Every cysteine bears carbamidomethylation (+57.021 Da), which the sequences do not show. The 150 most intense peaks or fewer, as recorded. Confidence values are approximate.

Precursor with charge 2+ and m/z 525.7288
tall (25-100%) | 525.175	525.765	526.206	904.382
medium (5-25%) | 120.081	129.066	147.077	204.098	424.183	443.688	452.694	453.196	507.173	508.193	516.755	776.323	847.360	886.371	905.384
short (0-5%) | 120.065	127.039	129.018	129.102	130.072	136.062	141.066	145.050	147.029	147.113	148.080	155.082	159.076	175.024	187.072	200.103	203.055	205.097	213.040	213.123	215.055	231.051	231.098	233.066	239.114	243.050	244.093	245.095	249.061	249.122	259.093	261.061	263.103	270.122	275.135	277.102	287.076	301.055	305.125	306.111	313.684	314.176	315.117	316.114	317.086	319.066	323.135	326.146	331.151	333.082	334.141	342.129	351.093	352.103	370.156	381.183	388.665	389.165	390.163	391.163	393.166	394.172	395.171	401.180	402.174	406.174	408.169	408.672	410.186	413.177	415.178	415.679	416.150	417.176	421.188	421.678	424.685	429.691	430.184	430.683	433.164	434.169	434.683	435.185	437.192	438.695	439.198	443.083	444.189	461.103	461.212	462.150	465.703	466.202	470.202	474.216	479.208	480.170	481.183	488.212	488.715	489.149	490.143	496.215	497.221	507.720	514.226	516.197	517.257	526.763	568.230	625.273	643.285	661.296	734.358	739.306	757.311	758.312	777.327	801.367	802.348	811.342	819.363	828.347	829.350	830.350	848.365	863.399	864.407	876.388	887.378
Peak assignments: 904.382 b9; 452.694 b9²⁺; 905.384 b9 isotope; 424.183 b8²⁺; 147.077 y2; 129.066 y2-H2O; 776.323 b7; 453.196 b9²⁺ isotope; 443.688 b9-H2O²⁺; 847.360 b8; 120.081 immonium F; 204.098 y3; 886.371 b9-H2O; 424.685 b8²⁺ isotope; 415.178 b8-H2O²⁺; 388.665 b7²⁺; 488.212 b10²⁺; 777.327 b7 isotope; 479.208 b10-H2O²⁺; 239.114 b2; 187.072 int. DA; 829.350 b8-H2O; 275.135 y4; 661.296 b6; 334.141 int. FDA; 444.189 b9-H2O²⁺ isotope; 848.365 b8 isotope; 159.076 int. DA-CO; 496.215 b5-H2O; 244.093 int. DAG; 389.165 b7²⁺ isotope; 514.226 b5; 200.103 int. AGA; 263.103 int. FD; 488.715 b10²⁺ isotope; 887.378 b9-H2O isotope; 643.285 b6-H2O; 415.679 b8-H2O²⁺ isotope; 497.221 b5-H2O isotope; 876.388 a9; 435.185 int. TFDA; 326.146 b3; 830.350 b8-H2O isotope; 130.072 y2-H2O isotope; 413.177 b4; 245.095 int. DAG isotope; 331.151 b6²⁺; 390.163 y5; 148.080 y2 isotope; 819.363 a8; 391.163 int. FDAG; 249.122 int. TF
Possible identities:
* THSSTFDAGAG | firm
Mods: none; Elemental formula: C43H63N13O18; Taxon: Homo sapiens; Stretches of unproven order: T1-H2

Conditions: Sampled organism(s): Homo sapiens. Conditions of this sample: strain: A375; material: melanoma cells; extract: MHC class I immunopeptides (mild acid elution); method: Orbitrap Astral, data dependent acquisition. Undigested sample; no protease applied. The fragmentation method was HCD.